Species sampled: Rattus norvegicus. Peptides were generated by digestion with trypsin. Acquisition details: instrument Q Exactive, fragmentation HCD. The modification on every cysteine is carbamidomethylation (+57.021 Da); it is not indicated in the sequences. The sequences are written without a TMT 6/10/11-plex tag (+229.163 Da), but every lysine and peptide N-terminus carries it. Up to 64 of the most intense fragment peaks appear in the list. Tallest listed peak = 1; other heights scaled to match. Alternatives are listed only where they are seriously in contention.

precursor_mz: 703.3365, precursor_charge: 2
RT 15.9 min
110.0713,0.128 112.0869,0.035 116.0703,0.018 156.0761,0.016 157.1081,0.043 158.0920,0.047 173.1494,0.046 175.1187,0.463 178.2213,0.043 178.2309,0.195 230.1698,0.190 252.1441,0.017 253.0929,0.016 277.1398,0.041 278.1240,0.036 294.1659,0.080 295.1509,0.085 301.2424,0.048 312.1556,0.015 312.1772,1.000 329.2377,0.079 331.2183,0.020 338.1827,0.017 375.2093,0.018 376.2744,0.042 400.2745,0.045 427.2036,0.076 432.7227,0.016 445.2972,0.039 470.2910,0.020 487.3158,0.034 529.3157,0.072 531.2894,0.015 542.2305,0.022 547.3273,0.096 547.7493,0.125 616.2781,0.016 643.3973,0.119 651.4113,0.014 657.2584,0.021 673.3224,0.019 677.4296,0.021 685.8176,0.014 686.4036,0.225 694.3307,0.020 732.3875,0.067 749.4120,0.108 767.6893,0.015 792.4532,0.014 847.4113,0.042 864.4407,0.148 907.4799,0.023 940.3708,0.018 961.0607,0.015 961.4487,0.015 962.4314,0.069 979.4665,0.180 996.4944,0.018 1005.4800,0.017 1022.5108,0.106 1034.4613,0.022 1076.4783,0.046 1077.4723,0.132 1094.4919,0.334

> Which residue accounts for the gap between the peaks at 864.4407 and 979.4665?
Observed 115.0258, residue mass 115.0269, matched to aspartate (D).

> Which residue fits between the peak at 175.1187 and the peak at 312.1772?
The step is 137.0585; histidine (H) has residue mass 137.0589 and matches it.

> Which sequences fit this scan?
TRFDDDDHR
Match confidence: 0.99
Alternative assignments: n/a

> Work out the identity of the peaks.
mz,ion
110.0713,immonium H
112.0869,immonium R-17
157.1081,y1-18
158.0920,y1-17
175.1187,y1
230.1698,intact tag
253.0929,DH internal
294.1659,y2-18
295.1509,y2-17
312.1772,y2
331.2183,b1
375.2093,b4(2+)
427.2036,y3
432.7227,b5(2+)
470.2910,b2-17
487.3158,b2
542.2305,y4
547.7493,b7(2+)
616.2781,b8(2+)
657.2584,y5
694.3307,p-18(2+)
732.3875,b4-17
749.4120,b4
847.4113,b5-17
864.4407,b5
961.4487,b6-18
962.4314,b6-17
979.4665,b6
1076.4783,b7-18
1077.4723,b7-17
1094.4919,b7

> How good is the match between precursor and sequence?
The expected m/z is 703.3365, making the error 0.0 ppm.

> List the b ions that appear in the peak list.
b1, b2, b4, b5, b6, b7 and b8.